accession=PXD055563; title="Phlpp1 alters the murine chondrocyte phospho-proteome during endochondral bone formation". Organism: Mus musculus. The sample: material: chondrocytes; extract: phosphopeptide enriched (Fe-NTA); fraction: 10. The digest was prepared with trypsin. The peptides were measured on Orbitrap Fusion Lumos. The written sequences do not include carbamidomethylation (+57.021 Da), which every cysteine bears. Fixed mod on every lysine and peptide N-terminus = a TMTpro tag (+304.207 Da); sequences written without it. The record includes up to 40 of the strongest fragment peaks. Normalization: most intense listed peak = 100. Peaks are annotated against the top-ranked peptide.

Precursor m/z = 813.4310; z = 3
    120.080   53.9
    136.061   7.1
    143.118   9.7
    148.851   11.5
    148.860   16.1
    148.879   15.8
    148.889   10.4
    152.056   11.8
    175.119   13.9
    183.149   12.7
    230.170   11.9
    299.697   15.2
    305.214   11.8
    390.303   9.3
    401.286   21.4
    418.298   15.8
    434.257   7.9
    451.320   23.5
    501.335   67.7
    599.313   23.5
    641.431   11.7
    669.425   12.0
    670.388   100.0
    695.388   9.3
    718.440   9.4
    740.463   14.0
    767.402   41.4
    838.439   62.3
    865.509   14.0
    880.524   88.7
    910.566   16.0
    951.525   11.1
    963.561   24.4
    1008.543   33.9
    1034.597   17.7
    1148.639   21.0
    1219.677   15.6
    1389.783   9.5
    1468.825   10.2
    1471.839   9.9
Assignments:
mz,ion
175.119,y1
401.286,y3
670.388,y6
880.524,y8
418.298,b1
599.313,b2
767.402,b4
838.439,b5
951.525,b6
1008.543,b7
963.561,y9-H3PO4
1034.597,y10-H3PO4
1148.639,y11-H3PO4
1219.677,y12-H3PO4
1389.783,y14-H3PO4
695.388,y14-H3PO4++
501.335,b2-H3PO4
669.425,b4-H3PO4
740.463,b5-H3PO4
910.566,b7-H3PO4
390.303,a1
305.214,tag ion
Interpretation: LT[Phospho]PAAIGIANAT[Phospho]PIPGDLLR (0.99)
PTMs: phosphorylation on T2 and phosphorylation on T12
Molecular formula: C97[13C]7H179N25[15N]2O35P2
Protein: Tau-tubulin kinase 2 (Ttbk2, Q3UVR3)
Residues: 321-340
Residues the ladder does not order: P3-A4, I8-T12, P13-I14, P15-D17